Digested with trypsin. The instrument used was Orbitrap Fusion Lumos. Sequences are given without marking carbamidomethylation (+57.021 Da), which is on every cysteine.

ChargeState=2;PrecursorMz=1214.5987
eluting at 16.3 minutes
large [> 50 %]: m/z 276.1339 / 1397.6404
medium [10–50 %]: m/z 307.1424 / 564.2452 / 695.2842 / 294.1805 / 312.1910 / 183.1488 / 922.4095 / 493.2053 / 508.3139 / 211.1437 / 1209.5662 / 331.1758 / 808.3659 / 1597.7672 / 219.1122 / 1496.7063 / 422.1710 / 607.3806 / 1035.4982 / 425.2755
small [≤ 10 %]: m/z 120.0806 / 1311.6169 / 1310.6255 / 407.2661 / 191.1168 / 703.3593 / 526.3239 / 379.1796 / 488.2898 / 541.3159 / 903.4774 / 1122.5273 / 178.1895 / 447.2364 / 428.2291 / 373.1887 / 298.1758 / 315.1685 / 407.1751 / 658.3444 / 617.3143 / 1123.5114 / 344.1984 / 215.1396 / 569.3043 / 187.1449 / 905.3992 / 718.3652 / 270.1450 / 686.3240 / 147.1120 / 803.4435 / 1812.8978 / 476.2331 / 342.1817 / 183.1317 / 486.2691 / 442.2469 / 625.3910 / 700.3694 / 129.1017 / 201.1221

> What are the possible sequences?
FAGMPITLTVSTSSLNLMAADCK (confidence 99%)

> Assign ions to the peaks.
y1 at 147.1120, y2 at 307.1424, y3 at 422.1710, y4 at 493.2053, y5 at 564.2452, y6 at 695.2842, y7 at 808.3659, y8 at 922.4095, y9 at 1035.4982, y10 at 1122.5273, y11 at 1209.5662, y12 at 1310.6255, y13 at 1397.6404, y14 at 1496.7063, y15 at 1597.7672, b2 at 219.1122, b3 at 276.1339, b4 at 407.1751, b6 at 617.3143, b7 at 718.3652, y1-H2O at 129.1017, y8-NH3 at 905.3992, a2 at 191.1168, a4 at 379.1796, PI-CO internal at 183.1488, IT-CO internal at 187.1449, TV internal at 201.1221, PI internal at 211.1437, IT internal at 215.1396, PIT-H2O internal at 294.1805, PIT internal at 312.1910, SLN internal at 315.1685, MPI internal at 342.1817, PITL internal at 425.2755, PITLT internal at 526.3239, PITLTV internal at 625.3910, Imm-F at 120.0806